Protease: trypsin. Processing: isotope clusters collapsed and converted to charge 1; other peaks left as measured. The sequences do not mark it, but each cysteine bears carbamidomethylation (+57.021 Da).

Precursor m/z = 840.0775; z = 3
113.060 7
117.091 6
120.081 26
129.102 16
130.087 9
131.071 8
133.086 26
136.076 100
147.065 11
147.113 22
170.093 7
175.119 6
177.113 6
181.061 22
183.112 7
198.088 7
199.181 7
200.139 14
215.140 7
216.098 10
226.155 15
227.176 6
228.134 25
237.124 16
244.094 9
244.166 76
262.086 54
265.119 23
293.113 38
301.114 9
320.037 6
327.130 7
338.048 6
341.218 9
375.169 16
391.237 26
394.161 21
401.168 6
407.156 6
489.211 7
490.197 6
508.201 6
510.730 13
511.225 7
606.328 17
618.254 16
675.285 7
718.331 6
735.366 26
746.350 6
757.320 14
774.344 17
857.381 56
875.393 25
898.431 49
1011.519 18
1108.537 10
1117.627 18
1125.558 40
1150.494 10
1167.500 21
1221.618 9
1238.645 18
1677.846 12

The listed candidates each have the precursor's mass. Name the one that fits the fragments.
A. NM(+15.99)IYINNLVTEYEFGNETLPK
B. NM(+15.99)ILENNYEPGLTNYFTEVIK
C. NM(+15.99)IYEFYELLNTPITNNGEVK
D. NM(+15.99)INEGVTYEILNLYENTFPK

Result: D, NM(+15.99)INEGVTYEILNLYENTFPK. b and y ions matched in the spectrum: 4 for A, 3 for B, 3 for C and 16 for D.

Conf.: 0.99
Fragment ions: 147.113 y1+ +K, 244.166 y2+ +P, 391.237 y3+ +F, 606.328 y5+ +NT, 735.366 y6+ +E, 898.431 y7+ +Y, 1011.519 y8+ +L, 1125.558 y9+ +N, 1238.645 y10+ +L, 262.086 b2+ +NM(+15.99), 375.169 b3+ +I, 489.211 b4+ +N, 618.254 b5+ +E, 774.344 b7+ +GV, 875.393 b8+ +T, 1167.500 b10+ +YE, 129.102 y1-H2O+, 130.087 y1-NH3+, 226.155 y2-H2O+, 1108.537 y9-NH3+, 1221.618 y10-NH3+, 198.088 b2-CH4SO+, 757.320 b7-NH3+, 857.381 b8-H2O+, 746.350 a7+, 199.181 IL-CO internal, 200.139 IN-CO internal, 216.098 NT internal, 227.176 IL internal, 228.134 IN internal, 237.124 TY-CO internal, 244.094 NE internal, 265.119 TY internal, 293.113 YE internal, 301.114 NEG internal, 341.218 ILN internal, 394.161 TYE internal, 407.156 YEN internal, 508.201 YENT internal, 120.081 imm. F, 136.076 imm. Y